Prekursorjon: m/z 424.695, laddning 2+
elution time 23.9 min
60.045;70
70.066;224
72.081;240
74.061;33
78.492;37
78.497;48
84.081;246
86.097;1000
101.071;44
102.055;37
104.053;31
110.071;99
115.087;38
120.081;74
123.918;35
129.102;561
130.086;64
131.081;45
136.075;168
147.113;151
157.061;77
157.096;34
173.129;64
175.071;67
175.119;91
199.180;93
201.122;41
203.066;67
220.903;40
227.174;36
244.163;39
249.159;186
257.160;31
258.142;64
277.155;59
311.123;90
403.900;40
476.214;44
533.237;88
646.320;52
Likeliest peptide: SDLGPCEK
Confidence: very strong
Mods: none | Share of listed intensity explained: 60% | Protein: Luc7-like protein 3 (LUC7L3, O95232) | Measured neutral mass: 847.375 Da | Order not fixed by the main ion series: S1-D2, P5-E7
Assigned peaks: 60.045 = a1, 70.066 = immonium P, 84.081 = immonium K-NH3, 86.097 = immonium L/I, 102.055 = immonium E, 129.102 = y1-H2O, 130.086 = y1-NH3, 147.113 = y1, 175.071 = a2, 203.066 = b2, 258.142 = y2-H2O, 476.214 = y4, 533.237 = y5, 646.320 = y6

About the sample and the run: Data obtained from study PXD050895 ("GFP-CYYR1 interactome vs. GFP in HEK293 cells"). The sample was prepared from Homo sapiens. Experimental condition: strain: HEK293; material: cell lysate; extract: GFP-Trap affinity pull-down. Digested with trypsin. Tandem mass spectra were obtained on Q Exactive HF-X by means of HCD fragmentation.